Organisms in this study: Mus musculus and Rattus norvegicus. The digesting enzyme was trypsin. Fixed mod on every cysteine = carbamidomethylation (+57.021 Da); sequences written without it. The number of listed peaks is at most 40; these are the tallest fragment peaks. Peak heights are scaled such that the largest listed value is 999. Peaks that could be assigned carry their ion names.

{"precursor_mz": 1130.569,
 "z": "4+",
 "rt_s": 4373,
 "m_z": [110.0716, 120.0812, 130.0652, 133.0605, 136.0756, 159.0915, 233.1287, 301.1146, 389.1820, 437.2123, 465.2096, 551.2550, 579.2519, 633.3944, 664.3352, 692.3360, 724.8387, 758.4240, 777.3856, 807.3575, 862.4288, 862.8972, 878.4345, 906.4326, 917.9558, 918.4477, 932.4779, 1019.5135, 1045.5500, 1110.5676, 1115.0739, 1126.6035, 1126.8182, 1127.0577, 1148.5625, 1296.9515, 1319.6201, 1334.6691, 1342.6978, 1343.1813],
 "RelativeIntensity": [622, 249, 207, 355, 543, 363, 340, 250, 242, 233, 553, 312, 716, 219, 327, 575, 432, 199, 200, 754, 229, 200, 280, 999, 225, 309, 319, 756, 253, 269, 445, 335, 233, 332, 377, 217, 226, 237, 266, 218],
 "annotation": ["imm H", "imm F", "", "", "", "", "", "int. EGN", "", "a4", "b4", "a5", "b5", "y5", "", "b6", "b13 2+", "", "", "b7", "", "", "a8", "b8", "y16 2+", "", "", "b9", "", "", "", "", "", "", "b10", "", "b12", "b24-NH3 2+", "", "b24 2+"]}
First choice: [Formyl]-LGEHNIDVLEGNEQFINAAKIITHPNFNGNTLDNDIM[Oxidation]LIK (prob. 35%); or another sequence or form (prob. 65%)